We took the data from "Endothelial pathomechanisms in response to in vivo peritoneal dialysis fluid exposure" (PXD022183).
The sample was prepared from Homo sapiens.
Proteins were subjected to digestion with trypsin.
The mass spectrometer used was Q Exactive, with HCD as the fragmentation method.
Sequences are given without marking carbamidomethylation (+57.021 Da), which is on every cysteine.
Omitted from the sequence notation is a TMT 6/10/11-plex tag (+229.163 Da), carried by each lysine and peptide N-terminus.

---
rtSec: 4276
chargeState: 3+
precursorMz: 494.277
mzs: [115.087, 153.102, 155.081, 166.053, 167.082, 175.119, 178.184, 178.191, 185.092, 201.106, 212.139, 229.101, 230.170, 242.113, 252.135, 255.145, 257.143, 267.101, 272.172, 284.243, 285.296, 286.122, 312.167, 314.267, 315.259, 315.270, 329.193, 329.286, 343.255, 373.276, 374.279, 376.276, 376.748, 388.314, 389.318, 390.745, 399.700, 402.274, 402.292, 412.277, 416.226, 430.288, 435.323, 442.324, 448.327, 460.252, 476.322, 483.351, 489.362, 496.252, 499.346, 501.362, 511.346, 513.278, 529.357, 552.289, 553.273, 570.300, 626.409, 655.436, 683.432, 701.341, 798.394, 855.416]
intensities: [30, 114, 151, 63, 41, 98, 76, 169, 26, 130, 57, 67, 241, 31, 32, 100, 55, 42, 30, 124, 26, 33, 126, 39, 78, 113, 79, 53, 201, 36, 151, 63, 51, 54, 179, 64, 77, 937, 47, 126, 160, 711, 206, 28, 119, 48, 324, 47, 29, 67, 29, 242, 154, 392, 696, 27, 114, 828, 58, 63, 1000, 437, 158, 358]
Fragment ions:
b_5	683.432
y_6	570.300
b_2	430.288
b_3	529.357
y_7	701.341
y_5	513.278
y_9	855.416
a_3	501.362
cleaved tag	230.170
b_1	343.255
y_4	416.226
y_8	798.394
b_3-H2O	511.346
int. PG	155.081
int. PM-CO	201.106
b_2-H2O	412.277
y_3-NH3	312.167
y_6-NH3	553.273
y_2-NH3	255.145
y_1	175.119
y_3	329.193
a_1	315.259
y_8²⁺	399.700
int. PM	229.101
y_5-NH3	496.252
a_5	655.436
b_4	626.409
y_5²⁺	257.143
a_2	402.292
int. PS-H2O	167.082
int. GPM	286.122
int. PGP	252.135
int. GPS	242.113
y_2	272.172
y_6-H2O	552.289
int. PS	185.092
Peptide candidates:
1) ISVPGPMGPSGPR | near certain
Calculated mass: 1479.8071 Da
Intensity explained: 69%
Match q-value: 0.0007
Protein's organism: Homo sapiens
Measured neutral mass: 1479.809 Da
Order not shown by the fragments: none